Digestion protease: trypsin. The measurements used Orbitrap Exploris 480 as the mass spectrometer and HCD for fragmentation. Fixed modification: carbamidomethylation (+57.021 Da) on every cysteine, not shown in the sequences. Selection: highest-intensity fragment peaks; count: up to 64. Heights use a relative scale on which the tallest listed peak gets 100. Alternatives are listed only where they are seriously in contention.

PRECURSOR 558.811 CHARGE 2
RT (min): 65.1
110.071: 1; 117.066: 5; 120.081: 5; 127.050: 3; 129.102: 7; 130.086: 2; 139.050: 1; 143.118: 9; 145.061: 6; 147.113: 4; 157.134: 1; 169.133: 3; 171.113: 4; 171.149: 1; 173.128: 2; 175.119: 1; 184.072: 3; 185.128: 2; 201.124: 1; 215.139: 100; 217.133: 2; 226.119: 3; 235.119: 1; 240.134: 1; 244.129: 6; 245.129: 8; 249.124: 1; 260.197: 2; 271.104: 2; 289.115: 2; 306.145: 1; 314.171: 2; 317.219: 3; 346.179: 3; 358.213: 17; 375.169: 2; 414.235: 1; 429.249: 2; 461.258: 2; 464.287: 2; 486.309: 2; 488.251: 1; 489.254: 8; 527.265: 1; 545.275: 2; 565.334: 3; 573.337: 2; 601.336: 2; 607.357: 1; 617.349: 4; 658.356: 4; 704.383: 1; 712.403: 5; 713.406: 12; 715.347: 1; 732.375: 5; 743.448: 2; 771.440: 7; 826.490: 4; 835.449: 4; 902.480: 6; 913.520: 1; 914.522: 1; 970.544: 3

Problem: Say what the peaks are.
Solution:
| m/z | ion |
|---|---|
| 215.14 | y(2) |
| 346.18 | y(3) |
| 171.11 | b(2) |
| 414.24 | b(4) |
| 658.36 | b(6) |
| 771.44 | b(7) |
| 902.48 | b(8) |
| 143.12 | a(2) |
| 743.45 | a(7) |
| 217.13 | int PF-CO |
| 244.13 | int DK |
| 245.13 | int PF |
| 358.21 | int PFL |
| 486.31 | int KPFL |
| 488.25 | int DKPF |
| 489.25 | int PFLM |
| 120.08 | imm F |

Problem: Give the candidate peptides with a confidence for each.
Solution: AVDKPFLMPV
Confidence: almost certain

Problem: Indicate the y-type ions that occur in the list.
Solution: y2 and y3.

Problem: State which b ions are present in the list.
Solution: b2, b4, b6, b7 and b8.

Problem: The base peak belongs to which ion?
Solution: m/z 215.139, ion y(2), the last 2 residues (PV), charge 1+.

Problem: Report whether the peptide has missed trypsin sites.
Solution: Count: 0.